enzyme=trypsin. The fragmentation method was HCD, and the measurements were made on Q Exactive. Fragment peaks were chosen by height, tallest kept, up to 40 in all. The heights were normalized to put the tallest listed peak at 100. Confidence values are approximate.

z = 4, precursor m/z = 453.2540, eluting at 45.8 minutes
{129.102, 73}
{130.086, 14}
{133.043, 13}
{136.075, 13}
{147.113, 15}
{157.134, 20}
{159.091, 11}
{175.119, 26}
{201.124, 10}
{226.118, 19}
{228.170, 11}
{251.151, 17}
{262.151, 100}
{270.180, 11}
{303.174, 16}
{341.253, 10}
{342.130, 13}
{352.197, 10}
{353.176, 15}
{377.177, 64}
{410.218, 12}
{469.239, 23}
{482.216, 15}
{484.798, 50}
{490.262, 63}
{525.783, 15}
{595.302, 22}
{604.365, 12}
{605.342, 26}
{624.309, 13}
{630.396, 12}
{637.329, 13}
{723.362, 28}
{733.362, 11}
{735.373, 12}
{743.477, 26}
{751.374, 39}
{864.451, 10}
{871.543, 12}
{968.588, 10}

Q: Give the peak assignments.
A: 147.113 -> y1, 630.396 -> y5, 743.477 -> y6, 871.543 -> y7, 968.588 -> y8, 484.798 -> y8²⁺, 735.373 -> y12²⁺, 228.170 -> b2, 341.253 -> b3, 129.102 -> y1-H2O, 130.086 -> y1-NH3, 133.043 -> C(cam) immonium

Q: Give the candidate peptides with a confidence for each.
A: VKLPEDC(cam)PQLLRVDK (almost certain, 99%)
Probable second peptide in the scan: LHTLGDNLLDSR, 3+, precursor 451.91. Ions: 175.119 -> y1, 251.151 -> b2, 262.151 -> y2, 352.197 -> b3, 377.177 -> y3, 490.262 -> y4, 637.329 -> b6, 751.374 -> b7